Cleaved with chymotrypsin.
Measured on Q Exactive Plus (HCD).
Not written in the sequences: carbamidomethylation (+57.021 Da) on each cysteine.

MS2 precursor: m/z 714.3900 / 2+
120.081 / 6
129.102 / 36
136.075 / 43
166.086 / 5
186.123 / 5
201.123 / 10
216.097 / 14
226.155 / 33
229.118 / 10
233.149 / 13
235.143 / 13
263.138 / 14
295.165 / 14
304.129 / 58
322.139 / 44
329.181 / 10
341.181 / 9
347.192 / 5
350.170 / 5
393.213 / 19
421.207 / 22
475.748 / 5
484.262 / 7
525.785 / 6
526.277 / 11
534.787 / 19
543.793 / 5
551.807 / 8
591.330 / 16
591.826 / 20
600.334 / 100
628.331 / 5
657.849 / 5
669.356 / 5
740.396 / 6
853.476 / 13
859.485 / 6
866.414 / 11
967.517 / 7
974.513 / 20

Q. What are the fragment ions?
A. 233.149 [y(2)+], 347.192 [y(3)+], 859.485 [y(8)+], 974.513 [y(9)+], 551.807 [y(10)++], 600.334 [y(11)++], 657.849 [y(12)++], 229.118 [b(2)+], 329.181 [y(3)-H2O+], 591.330 [y(11)-H2O++], 591.826 [y(11)-NH3++], 475.748 [b(9)-H2O++], 201.123 [a(2)+], 341.181 [int(DPK)], 669.356 [int(PKDAEK)]

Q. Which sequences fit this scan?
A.
  IDPKDAEKAINTL (90%)
  PKDAQLSLNTLDL (10%)
More than one peptide fits the precursor and some of the fragments.

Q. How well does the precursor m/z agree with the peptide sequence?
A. The calculated m/z comes out at 714.3907, for an error of -0.9 ppm.

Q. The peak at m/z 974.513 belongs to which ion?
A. m/z 974.513 = y(9)+; the last 9 residues (DAEKAINTL), charge 1+.

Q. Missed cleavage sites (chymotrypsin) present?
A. None were missed.

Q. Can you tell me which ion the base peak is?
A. That peak, m/z 600.334, is y(11)++: the last 11 residues (PKDAEKAINTL), charge 2+.